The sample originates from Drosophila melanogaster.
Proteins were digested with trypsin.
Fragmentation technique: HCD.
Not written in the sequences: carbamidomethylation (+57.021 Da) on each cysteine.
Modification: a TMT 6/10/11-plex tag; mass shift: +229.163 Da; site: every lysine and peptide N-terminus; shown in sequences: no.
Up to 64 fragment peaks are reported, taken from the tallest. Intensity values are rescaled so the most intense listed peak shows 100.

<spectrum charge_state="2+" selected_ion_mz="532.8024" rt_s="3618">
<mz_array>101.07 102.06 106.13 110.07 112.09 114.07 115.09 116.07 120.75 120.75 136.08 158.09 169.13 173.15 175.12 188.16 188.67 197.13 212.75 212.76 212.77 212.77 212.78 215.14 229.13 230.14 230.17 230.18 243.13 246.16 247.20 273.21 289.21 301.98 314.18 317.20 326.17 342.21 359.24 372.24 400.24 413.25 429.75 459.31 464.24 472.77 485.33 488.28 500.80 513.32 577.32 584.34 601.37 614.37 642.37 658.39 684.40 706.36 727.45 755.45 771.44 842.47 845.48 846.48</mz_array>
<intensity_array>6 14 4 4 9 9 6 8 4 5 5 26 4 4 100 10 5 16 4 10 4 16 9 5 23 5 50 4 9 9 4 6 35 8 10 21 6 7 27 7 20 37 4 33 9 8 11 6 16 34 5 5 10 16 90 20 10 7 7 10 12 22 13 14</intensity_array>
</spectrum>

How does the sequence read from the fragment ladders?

The uncharged mass of the precursor at m/z 532.8024 (2+) is 1063.590 Da.

The y series is read from the C-terminus and starts from water plus a proton (19.018):
y1 175.12: +156.10 = R
y2 246.16: +71.04 = A
y3 359.24: +113.08 = L/I
y4 488.28: +129.04 = E
y5 601.37: +113.09 = L/I
The last y ion falls 463.23 short of MH+, which corresponds to a gap that could be M(+15.99) + S, after taking off the terminal +229.16

In the b series, reading runs from the N-terminus and begins at a proton (1.007):
b1 317.20: +316.19 = S with the terminal +229.16
b2 464.24: +147.04 = M(+15.99)
b3 577.32: +113.08 = L/I
b4 706.36: +129.04 = E
From the final b ion to the full peptide (MH+, water subtracted): 340.23 = an unresolved gap

Peptide: SM[+15.9949]IEIAR | calculated mass: 1063.590 Da. Telling L from I takes more than these masses.

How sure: very high, 99%
Identified fragments:
102.06: E immonium
112.09: R-NH3 immonium
158.09: y1-NH3
175.12: y1
229.13: y2-NH3
230.17: tag ion
246.16: y2
289.21: a1
317.20: b1
342.21: y3-NH3
359.24: y3
400.24: b2-CH4SO
464.24: b2
488.28: y4
500.80: p-CH4SO 2+
513.32: b3-CH4SO
577.32: b3
584.34: y5-NH3
601.37: y5
642.37: b4-CH4SO
684.40: y6-CH4SO
706.36: b4
755.45: b5-CH4SO